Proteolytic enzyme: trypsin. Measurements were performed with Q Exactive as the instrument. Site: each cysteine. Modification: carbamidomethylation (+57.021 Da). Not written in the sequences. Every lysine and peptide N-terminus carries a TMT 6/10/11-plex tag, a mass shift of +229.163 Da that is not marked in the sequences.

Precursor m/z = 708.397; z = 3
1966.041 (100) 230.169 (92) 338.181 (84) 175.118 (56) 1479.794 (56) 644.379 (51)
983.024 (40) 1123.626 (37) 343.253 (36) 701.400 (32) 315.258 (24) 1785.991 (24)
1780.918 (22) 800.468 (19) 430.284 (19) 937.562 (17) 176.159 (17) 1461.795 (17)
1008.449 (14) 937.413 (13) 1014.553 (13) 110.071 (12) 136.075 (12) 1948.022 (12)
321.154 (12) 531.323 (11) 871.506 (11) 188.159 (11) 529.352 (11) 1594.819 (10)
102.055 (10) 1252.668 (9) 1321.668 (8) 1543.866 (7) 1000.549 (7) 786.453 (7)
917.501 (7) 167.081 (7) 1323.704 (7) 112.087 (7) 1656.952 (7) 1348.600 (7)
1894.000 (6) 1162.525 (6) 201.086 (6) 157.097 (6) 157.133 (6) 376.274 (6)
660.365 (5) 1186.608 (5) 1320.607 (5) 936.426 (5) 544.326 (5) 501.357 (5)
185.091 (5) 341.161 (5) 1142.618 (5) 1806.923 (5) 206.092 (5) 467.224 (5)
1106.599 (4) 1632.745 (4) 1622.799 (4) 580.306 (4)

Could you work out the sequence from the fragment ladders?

The precursor sits at m/z 708.397 with charge 3+, so the neutral mass is 2122.169 Da.

y ions, from the C-terminus, starting at water plus a proton (19.018):
y1 175.118: +156.100 = R
y2 338.181: +163.063 = Y
y3 467.224: +129.043 = E
y4 580.306: +113.082 = L/I
y5 937.562: +357.256 = K(+229.16)
y(n) 1123.626: +186.064 = possibly W, or A + D, or E + G
y(n) 1252.668: +129.042 = E
y(n) 1323.704: +71.036 = A
y(n) 1479.794: +156.090 = possibly R, or G + V
y(n) 1594.819: +115.025 = D
y(n) 1780.918: +186.099 = possibly W, or S + V
From the last y ion to the whole peptide (MH+): 342.26 = L/I with the terminal +229.16

Take a proton (1.007) as the start and read the b series from the N-terminus:
b1 343.253: +342.246 = L/I with the terminal +229.16
b2 430.284: +87.031 = S
b3 529.352: +99.068 = V
b4 644.379: +115.027 = D
b5 701.400: +57.021 = G
b6 800.468: +99.068 = V
b7 871.506: +71.038 = A
b8 1000.549: +129.043 = E
b10 1186.608: +186.059 = possibly A + D, or E + G
b11 1543.866: +357.258 = K(+229.16)
b12 1656.952: +113.086 = L/I
b13 1785.991: +129.039 = E
Gap between the last b ion and the whole peptide (MH+, less water): 319.17 = possibly R + Y

Together the steps give LSVDGVAE{186.059}KLEYR, with each open stretch written as its mass. I and L are not distinguished.

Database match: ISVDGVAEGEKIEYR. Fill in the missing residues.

The gap of 186.059 is GE, calculated 186.064.
Whole peptide: calculated 2122.168 Da, measured 2122.169.

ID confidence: 99%
Fragment assignments:
102.06: imm. E
112.09: imm. R-NH3
136.08: imm. Y
157.10: int GV
175.12: y1
201.09: int AE
230.17: tag ion
315.26: a1
321.15: y2-NH3
338.18: y2
343.25: b1
430.28: b2
467.22: y3
501.36: a3
529.35: b3
544.33: int GEK
580.31: y4
644.38: b4
701.40: b5
800.47: b6
871.51: b7
937.56: y5
1000.55: b8
1106.60: y7-NH3
1123.63: y7
1186.61: b10
1252.67: y8
1323.70: y9
1461.80: y11-H2O
1479.79: y11
1543.87: b11
1594.82: y12
1656.95: b12
1780.92: y14
1785.99: b13